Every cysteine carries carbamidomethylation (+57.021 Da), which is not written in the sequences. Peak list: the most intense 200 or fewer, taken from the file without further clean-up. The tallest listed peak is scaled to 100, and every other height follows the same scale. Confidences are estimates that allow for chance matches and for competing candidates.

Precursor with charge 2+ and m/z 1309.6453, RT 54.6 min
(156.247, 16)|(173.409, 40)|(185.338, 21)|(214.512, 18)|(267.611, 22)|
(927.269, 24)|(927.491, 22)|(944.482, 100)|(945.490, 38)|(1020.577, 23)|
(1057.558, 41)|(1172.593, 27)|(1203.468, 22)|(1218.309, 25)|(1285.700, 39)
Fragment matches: 944.482 (y9+) | 945.490 (y9+ 13C) | 1057.558 (y10+) | 1172.593 (y11+) | 1285.700 (y12+)
Interpretation: GAYELLEDAEEILDLPVGATTQDR 0.60

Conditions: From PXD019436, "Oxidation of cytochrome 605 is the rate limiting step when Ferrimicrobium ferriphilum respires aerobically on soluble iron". Organism(s): Ferrimicrobium acidiphilum DSM 19497. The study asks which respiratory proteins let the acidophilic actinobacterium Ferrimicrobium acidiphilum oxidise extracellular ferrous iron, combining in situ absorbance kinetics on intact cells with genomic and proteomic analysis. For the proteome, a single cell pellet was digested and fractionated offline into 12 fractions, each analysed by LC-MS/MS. Recorded for this sample: strain: DSM 19497; material: cells. The peptides result from digestion with trypsin. The peptide ions were fragmented by HCD; the mass spectrometer was Orbitrap Fusion.